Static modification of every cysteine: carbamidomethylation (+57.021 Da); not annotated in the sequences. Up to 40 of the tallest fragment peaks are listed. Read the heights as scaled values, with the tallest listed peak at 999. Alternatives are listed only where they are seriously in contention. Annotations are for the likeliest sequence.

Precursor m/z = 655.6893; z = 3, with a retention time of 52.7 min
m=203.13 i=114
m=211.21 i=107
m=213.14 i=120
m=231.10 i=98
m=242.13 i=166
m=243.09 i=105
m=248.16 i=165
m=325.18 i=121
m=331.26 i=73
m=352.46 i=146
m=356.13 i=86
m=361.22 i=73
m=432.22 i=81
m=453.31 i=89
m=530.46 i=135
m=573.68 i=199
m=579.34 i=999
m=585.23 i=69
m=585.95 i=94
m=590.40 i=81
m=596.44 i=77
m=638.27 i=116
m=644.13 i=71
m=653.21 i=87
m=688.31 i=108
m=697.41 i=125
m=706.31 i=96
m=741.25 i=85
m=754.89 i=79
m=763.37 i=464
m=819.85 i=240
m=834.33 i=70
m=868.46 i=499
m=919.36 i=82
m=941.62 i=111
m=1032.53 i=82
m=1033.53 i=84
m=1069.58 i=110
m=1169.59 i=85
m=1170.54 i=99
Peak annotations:
y2+: 248.16
y3+: 361.22
y4+: 432.22
y8+: 919.36
y9+: 1032.53
y10+: 1169.59
y10++: 585.23
y12++: 706.31
y13++: 763.37
y14++: 819.85
y15++: 868.46
b2+: 231.10
b2-H2O+: 213.14
a2+: 203.13
y15+++ or b10-H2O++: 579.34
Best hit: ETPLNQIHLENMLALTK (prob. 99%)
Calculated monoisotopic mass: 1964.0401 Da | Share of listed intensity explained: 55% | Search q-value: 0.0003 | Protein's organism: Bacillus subtilis | Precursor neutral mass: 1964.046 Da | Order not fixed by the main ion series: E1-T2, Q6-I7, E10-L13, T16-K17

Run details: Sample from Bacillus subtilis subsp. subtilis NCIB 3610 = ATCC 6051 = DSM 10. Sample conditions: strain: NCIB 3610; material: pellicle biofilm cells; time: 28 h. Proteolysis was carried out with trypsin. The data were collected using HCD fragmentation. Expect fragment mass errors of up to 0.5 m/z.